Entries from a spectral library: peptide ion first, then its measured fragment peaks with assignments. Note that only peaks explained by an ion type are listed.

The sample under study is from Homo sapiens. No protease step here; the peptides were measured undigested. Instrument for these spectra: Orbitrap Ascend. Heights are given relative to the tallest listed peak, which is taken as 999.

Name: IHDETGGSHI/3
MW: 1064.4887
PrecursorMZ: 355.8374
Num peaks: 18
110.071 999 immonium H
132.102 90 y1
207.111 60 y4^2+
223.156 165 a2
251.150 488 b2
269.161 411 y2
282.120 86 GSH internal
339.142 244 GGSH internal
348.166 80 b3-18
364.125 98 HDE-18 internal
366.177 411 b3
382.137 79 HDE internal
395.203 54 y4-18
413.214 250 y4
452.226 83 y5-18
467.224 69 a4
470.236 705 y5
495.222 257 b4
Match confidence: 99%